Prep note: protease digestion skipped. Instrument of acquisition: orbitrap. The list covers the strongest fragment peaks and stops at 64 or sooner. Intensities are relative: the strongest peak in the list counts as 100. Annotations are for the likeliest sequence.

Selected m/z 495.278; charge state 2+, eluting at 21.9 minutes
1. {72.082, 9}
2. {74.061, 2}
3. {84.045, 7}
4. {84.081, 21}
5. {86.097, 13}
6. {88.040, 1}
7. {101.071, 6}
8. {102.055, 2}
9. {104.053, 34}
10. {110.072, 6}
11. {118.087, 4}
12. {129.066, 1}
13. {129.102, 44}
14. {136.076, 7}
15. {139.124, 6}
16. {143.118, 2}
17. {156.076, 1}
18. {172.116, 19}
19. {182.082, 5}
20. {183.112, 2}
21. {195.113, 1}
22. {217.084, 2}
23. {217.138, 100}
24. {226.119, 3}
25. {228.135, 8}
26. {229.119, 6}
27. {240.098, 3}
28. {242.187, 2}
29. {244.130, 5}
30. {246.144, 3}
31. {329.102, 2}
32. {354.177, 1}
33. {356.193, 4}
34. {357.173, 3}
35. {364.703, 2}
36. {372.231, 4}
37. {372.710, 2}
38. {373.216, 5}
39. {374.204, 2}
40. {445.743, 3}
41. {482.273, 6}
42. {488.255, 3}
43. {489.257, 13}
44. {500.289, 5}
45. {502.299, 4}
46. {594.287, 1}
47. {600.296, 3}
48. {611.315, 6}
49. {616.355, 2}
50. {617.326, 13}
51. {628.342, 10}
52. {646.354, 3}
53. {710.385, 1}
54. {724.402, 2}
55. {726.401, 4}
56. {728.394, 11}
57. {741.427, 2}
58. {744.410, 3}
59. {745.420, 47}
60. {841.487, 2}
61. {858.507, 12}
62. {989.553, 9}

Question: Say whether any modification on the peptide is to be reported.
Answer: No, none.

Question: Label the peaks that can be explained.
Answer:
y1: 118.087
y2: 246.144
y3: 374.204
y4: 502.299
y5: 617.326
y6: 745.420
y6^2: 373.216
y7: 858.507
b4: 488.255
b5: 616.355
b6: 744.410
b6^2: 372.710
y2-H2O: 228.135
y2-NH3: 229.119
y3-H2O: 356.193
y3-NH3: 357.173
y5-NH3: 600.296
y6-NH3: 728.394
y6-NH3^2: 364.703
y7-NH3: 841.487
b6-H2O: 726.401
a2: 217.138
precursor: 989.553
int(IK): 242.187
int(KD): 244.130
imm(V): 72.082
imm(Q-NH3): 84.045
imm(K-NH3): 84.081
imm(L/I): 86.097
imm(D): 88.040
imm(Q): 101.071
imm(M): 104.053

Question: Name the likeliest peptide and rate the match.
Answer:
* MIKDKQQV (prob. 0.99)

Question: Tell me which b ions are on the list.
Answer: b4, b5 and b6.

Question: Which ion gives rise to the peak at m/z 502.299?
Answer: The peak at m/z 502.299 is assigned to y4, which represents the last 4 residues (KQQV), charge 1+.

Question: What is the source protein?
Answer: Tyrosine-protein kinase Fer (FER, P16591), residues 103 to 110.

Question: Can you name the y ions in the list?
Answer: y1, y2, y3, y4, y5, y6 and y7.